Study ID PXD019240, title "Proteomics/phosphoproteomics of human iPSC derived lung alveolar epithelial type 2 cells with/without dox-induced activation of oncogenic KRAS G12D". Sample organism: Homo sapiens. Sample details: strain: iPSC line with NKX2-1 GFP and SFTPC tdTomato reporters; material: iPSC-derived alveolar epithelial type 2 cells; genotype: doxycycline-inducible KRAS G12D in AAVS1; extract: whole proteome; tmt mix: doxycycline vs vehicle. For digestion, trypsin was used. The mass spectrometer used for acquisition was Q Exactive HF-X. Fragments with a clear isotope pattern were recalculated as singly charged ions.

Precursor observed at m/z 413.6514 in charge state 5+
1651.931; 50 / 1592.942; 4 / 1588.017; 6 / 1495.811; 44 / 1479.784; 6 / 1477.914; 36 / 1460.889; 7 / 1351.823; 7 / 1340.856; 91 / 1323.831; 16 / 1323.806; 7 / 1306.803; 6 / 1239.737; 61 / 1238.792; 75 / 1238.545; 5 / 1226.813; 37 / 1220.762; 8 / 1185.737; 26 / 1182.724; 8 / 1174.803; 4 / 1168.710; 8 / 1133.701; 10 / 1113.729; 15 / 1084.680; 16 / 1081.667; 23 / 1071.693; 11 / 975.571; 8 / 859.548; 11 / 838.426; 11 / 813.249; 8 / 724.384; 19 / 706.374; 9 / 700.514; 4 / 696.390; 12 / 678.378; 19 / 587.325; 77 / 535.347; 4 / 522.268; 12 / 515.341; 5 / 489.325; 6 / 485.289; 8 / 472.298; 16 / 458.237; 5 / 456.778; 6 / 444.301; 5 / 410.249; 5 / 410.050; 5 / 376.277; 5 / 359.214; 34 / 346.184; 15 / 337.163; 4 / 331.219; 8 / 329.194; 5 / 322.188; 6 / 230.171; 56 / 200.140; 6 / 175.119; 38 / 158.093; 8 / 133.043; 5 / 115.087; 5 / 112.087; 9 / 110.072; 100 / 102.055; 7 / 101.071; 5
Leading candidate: (tmt)-ELDHNISK(tmt)HK(tmt)R - confident, 99%
Theoretical neutral mass: 2063.2208 Da
Share of listed intensity explained: 54%
Bond coverage: 7 of 10
Source protein: Structural maintenance of chromosomes protein 2 (SMC2, O95347)
Location: 912-922
Residues whose order the peaks leave open: S7-K10
Identified fragments:
| m/z | ion |
|---|---|
| 110.072 | imm(H) |
| 1340.856 | y7 |
| 587.325 | b3 |
| 230.171 | intact tag |
| 175.119 | y1 |
| 1226.813 | y6 |
| 1477.914 | y8 |
| 359.214 | b1 |
| 724.384 | b4 |
| 472.298 | b2 |
| 1323.831 | y7-NH3 |
| 1113.729 | y5 |
| 696.390 | a4 |
| 838.426 | b5 |
| 706.374 | b4-H2O |
| 112.087 | imm(R-NH3) |
| 158.093 | y1-NH3 |
| 331.219 | a1 |
| 102.055 | imm(E) |
| 1460.889 | y8-NH3 |
| 410.050 | prec-H2O^5 |
| 410.249 | prec-NH3^5 |
| 444.301 | a2 |
| 1592.942 | y9 |